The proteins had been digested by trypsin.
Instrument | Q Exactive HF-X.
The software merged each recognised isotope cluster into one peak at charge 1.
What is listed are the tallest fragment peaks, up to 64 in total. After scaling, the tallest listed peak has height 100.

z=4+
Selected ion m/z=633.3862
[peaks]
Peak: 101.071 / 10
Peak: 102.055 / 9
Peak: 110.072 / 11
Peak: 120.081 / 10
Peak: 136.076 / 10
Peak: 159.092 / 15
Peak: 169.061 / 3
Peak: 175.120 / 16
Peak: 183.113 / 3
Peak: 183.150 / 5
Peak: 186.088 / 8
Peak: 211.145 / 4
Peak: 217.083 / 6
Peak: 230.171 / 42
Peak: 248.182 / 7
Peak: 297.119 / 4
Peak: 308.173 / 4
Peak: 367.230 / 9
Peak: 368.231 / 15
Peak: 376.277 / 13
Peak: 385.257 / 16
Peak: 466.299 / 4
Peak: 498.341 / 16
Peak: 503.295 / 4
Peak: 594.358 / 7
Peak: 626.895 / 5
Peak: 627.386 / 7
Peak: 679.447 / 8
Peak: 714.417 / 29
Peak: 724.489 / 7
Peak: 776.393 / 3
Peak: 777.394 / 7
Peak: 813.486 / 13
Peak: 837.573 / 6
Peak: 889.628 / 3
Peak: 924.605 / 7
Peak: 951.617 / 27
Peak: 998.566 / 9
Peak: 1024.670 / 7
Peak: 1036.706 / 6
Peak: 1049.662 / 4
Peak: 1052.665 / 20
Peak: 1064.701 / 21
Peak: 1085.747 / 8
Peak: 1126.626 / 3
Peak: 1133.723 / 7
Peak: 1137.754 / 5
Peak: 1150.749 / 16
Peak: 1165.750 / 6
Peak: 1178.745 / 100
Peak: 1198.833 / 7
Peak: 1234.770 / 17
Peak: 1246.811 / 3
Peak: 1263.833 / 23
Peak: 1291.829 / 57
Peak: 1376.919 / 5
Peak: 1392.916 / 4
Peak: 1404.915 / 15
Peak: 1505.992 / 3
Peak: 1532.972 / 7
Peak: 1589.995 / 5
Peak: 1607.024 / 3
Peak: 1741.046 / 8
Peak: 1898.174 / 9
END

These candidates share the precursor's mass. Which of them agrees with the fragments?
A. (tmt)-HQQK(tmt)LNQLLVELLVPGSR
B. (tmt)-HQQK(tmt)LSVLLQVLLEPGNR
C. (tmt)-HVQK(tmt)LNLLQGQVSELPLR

Candidate C: (tmt)-HVQK(tmt)LNLLQGQVSELPLR. Compare the matched b and y ions: 2 for A, 2 for B and 18 for C.

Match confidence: almost certain
Explained peaks: 101.07 is immonium Q, 102.06 is immonium E, 110.07 is immonium H, 175.12 is y_1+, 183.15 is internal-LP-CO, 186.09 is internal-QG, 211.15 is internal-LP, 217.08 is internal-SE, 230.17 is intact tag, 367.23 is b_1+, 368.23 is y_3-NH3+, 385.26 is y_3+, 466.30 is b_2+, 498.34 is y_4+, 594.36 is b_3+, 627.39 is y_5+, 714.42 is y_6+, 813.49 is y_7+, 951.62 is b_4+, 998.57 is y_9+, 1036.71 is a_5+, 1064.70 is b_5+, 1126.63 is y_10+, 1150.75 is a_6+, 1178.75 is b_6+, 1263.83 is a_7+, 1291.83 is b_7+, 1376.92 is a_8+, 1404.92 is b_8+, 1532.97 is b_9+, 1590.00 is b_10+